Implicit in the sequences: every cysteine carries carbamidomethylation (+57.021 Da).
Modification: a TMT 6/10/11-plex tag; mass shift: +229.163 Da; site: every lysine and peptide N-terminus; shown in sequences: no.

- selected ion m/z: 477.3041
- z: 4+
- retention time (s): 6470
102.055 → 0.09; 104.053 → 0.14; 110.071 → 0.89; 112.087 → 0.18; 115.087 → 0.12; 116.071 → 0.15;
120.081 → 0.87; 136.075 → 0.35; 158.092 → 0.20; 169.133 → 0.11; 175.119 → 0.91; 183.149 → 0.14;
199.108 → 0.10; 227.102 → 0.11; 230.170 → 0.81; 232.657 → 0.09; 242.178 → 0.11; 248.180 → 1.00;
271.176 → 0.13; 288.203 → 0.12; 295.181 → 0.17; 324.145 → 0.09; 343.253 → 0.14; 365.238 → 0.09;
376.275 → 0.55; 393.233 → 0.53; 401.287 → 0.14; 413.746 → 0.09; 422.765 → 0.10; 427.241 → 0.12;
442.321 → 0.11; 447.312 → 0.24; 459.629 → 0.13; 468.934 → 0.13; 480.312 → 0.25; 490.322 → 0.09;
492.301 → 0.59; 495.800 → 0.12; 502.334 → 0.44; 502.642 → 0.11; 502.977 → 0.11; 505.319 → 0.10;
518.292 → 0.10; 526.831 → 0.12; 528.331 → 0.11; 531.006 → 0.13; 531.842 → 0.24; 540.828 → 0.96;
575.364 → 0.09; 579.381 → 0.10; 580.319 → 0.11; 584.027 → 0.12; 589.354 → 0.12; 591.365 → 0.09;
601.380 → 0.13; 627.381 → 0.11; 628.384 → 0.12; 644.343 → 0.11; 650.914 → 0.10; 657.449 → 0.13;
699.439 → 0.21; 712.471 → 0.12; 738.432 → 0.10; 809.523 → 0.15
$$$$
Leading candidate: YVPVRPRPPITLLR
Chance of being right: 99%
PTMs: only the fixed ones
Elemental formula: C87[13C]4H153N24[15N]O19
Monoisotopic mass: 1905.1879 Da
Precursor error: -0.3 ppm
Matched intensity: 47%
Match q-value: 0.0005
Organism: Mus musculus
Neutral mass: 1905.187 Da
Assigned peaks: b7-NH3(2+) at 540.828 | y1 at 175.119 | tag ion at 230.170 | b2 at 492.301 | b1 at 393.233 | y4 at 502.334 | Y immonium at 136.075 | y9(2+) at 531.842 | y12-NH3(2+) at 699.439 | y1-NH3 at 158.092 | R-NH3 immonium at 112.087 | y7 at 809.523 | y3 at 401.287 | y10-NH3(2+) at 601.380 | y2-NH3 at 271.176 | b3 at 589.354 | y2 at 288.203 | y6 at 712.471 | b11(3+) isotope at 502.977 | b11(3+) at 502.642 | y11-NH3(2+) at 650.914 | b5(2+) at 422.765 | a1 at 365.238

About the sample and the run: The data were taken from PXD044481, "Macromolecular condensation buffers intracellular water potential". This one is from Mus musculus. Lysis in urea, Lys-C/trypsin digestion, TMT10plex labelling, pooled, basic pH reverse-phase fractionation into 18 fractions, nanoLC-MS/MS on Q Exactive Plus, data-dependent acquisition. Sample conditions: material: primary lung fibroblasts; tmt channels: control, hypoosmotic, hyperosmotic, low temperature, high temperature (duplicates) mixed in one run. Digested with trypsin. Fragmentation was carried out by HCD.